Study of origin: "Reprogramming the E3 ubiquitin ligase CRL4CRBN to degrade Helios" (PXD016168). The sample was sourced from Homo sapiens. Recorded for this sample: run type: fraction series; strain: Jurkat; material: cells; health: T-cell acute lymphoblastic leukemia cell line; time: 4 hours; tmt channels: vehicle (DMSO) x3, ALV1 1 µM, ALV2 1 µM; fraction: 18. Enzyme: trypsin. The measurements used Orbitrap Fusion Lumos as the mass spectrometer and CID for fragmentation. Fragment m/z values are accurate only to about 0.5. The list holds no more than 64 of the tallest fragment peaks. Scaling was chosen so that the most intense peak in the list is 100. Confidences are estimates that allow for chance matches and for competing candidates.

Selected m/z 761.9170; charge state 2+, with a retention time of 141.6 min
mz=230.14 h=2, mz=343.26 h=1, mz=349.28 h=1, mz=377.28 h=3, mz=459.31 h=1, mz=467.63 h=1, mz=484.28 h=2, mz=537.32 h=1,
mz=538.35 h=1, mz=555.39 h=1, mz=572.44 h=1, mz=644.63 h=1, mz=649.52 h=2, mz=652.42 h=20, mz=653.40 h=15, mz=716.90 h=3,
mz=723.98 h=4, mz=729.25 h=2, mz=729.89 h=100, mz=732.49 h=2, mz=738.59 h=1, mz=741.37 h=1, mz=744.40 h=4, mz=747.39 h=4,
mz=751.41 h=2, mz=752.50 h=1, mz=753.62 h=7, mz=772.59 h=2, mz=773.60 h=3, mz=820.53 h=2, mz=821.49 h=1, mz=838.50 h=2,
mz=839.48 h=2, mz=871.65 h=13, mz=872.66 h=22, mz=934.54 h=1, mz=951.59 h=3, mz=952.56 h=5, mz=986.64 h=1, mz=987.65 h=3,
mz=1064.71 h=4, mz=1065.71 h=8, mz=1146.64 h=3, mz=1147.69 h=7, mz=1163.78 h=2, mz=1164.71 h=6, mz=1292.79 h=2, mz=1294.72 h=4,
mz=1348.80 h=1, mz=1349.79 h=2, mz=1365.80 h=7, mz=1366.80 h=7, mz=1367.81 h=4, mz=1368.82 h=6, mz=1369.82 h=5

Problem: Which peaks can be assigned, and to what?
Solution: 459.31 = y4, 871.65 = y8, 1146.64 = y10 +C[Carbamidomethyl]D, 377.28 = b1 +[TMT6plex]-F, 652.42 = b3 +C[Carbamidomethyl]D, 838.50 = b5 +VS, 951.59 = b6 +L, 1064.71 = b7 +L, 1163.78 = b8 +V, 1348.80 = b10 +QG, 820.53 = b5-H2O

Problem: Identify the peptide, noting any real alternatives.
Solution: [TMT6plex]-FC[Carbamidomethyl]DVSLLVQGR 99%

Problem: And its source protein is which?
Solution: Zinc finger and BTB domain-containing protein 9 (ZBTB9, Q96C00), residues 47 to 57.